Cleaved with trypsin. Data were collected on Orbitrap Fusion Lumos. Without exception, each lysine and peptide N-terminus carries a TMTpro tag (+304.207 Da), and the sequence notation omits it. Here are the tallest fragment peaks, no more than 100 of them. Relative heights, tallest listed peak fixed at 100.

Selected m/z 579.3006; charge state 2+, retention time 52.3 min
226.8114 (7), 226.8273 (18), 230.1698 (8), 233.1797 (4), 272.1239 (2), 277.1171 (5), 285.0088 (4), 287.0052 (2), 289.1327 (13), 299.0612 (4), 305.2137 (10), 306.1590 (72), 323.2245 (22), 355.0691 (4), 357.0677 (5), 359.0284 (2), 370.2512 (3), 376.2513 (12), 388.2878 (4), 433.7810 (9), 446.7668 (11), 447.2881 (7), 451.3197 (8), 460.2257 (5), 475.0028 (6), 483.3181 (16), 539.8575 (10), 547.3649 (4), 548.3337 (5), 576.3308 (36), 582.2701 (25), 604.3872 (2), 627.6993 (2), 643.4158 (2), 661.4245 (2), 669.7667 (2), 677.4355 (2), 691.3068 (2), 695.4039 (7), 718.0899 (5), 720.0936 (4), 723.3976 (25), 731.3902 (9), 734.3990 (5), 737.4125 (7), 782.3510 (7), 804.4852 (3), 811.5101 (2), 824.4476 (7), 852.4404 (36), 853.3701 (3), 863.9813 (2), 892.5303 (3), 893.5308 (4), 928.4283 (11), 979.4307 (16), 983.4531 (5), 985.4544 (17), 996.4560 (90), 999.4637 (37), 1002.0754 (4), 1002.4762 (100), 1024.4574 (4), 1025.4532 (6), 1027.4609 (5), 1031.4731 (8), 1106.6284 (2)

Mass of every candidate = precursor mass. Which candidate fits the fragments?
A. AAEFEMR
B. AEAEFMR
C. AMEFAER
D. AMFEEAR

It is A, AAEFEMR. b and y ion matches: 8 for A, 6 for B, 2 for C and 2 for D.

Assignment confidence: 85%
Annotated peaks: y2 at 306.1590 | y4 at 582.2701 | y6 at 782.3510 | b1 at 376.2513 | b2 at 447.2881 | b3 at 576.3308 | b4 at 723.3976 | b5 at 852.4404 | y2-17 at 289.1327 | a3 at 548.3337 | a4 at 695.4039 | a5 at 824.4476 | tag ion at 305.2137